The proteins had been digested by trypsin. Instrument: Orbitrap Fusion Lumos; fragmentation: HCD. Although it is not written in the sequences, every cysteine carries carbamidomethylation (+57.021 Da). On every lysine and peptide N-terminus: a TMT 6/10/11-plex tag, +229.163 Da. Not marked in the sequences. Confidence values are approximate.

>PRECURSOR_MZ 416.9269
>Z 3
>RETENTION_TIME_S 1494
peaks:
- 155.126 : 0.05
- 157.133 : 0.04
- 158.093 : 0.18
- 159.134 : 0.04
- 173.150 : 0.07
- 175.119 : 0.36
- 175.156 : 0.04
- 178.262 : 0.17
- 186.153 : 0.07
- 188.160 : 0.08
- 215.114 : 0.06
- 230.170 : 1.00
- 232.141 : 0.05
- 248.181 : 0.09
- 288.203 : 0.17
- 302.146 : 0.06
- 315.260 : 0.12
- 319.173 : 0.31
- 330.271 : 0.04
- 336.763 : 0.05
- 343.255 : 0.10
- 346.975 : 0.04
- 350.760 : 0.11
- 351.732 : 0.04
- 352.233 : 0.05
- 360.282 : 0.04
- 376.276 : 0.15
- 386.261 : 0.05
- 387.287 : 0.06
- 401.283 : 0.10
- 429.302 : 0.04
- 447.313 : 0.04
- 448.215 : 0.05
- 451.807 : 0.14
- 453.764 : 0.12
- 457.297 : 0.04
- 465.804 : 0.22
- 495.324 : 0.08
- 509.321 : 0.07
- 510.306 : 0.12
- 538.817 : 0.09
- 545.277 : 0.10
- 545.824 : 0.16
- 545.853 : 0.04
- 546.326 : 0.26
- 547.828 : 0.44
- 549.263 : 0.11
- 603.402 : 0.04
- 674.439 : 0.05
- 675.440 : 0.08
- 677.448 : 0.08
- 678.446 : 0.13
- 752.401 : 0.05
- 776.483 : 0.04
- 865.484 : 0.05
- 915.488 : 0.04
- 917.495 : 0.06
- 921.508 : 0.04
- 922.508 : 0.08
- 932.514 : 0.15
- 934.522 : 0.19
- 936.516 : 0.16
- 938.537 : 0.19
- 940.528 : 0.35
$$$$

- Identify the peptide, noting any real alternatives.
  IKTESGR, firm

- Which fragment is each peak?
  158.093 → y1-NH3+
175.119 → y1+
215.114 → y2-NH3+
230.170 → cleaved tag
232.141 → y2+
302.146 → y3-NH3+
315.260 → a1+
319.173 → y3+
343.255 → b1+
350.760 → b2++
401.283 → b3++
448.215 → y4+
453.764 → y6++
465.804 → b4++
509.321 → b5++
549.263 → y5+

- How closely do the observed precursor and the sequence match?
  The error is -1.2 ppm relative to the theoretical m/z of 416.9274.

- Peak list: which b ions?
  b1, b2, b3, b4 and b5.

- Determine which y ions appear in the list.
  y1, y2, y3, y4, y5 and y6.